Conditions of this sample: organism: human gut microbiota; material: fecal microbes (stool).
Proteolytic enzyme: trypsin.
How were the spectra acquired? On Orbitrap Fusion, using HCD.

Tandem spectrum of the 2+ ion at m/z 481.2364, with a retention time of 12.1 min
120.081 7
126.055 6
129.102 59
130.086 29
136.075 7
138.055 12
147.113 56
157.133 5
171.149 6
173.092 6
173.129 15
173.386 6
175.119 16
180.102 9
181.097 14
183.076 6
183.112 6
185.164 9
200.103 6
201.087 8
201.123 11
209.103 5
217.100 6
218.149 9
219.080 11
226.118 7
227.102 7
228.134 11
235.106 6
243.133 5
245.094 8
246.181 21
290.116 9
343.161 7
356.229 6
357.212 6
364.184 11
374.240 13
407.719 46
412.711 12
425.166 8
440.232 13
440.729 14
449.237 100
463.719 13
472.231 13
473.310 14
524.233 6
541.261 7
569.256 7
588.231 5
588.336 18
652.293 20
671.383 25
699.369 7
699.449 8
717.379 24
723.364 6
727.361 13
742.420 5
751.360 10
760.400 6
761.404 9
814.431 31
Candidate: M[+15.9949]PEDVQVK, 99%
Modifications: oxidation on M1
Calculated mass: 960.4586 Da
Precursor mass error: -0.4 ppm
Share of listed intensity explained: 60%
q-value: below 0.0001
Observed mass: 960.458 Da
Order taken from the database: none
Labelled peaks:
120.081 7 unassigned
126.055 6 unassigned
129.102 59 y1-H2O
130.086 29 y1-NH3
136.075 7 unassigned
138.055 12 unassigned
147.113 56 y1
157.133 5 unassigned
171.149 6 unassigned
173.092 6 unassigned
173.129 15 unassigned
173.386 6 unassigned
175.119 16 unassigned
180.102 9 unassigned
181.097 14 b2-CH4SO
183.076 6 unassigned
183.112 6 unassigned
185.164 9 unassigned
200.103 6 unassigned
201.087 8 unassigned
201.123 11 unassigned
209.103 5 unassigned
217.100 6 a2
218.149 9 unassigned
219.080 11 unassigned
226.118 7 unassigned
227.102 7 unassigned
228.134 11 unassigned
235.106 6 unassigned
243.133 5 unassigned
245.094 8 b2
246.181 21 y2
290.116 9 unassigned
343.161 7 internal DVQ
356.229 6 y3-H2O
357.212 6 y3-NH3
364.184 11 unassigned
374.240 13 y3
407.719 46 y7 2+
412.711 12 unassigned
425.166 8 b4-CH4SO
440.232 13 unassigned
440.729 14 unassigned
449.237 100 precursor-CH4SO 2+
463.719 13 unassigned
472.231 13 precursor-H2O 2+
473.310 14 y4
524.233 6 b5-CH4SO
541.261 7 unassigned
569.256 7 internal PEDVQ
588.231 5 b5
588.336 18 y5
652.293 20 b6-CH4SO
671.383 25 unassigned
699.369 7 y6-H2O
699.449 8 unassigned
717.379 24 y6
723.364 6 unassigned
727.361 13 unassigned
742.420 5 unassigned
751.360 10 b7-CH4SO
760.400 6 unassigned
761.404 9 unassigned
814.431 31 y7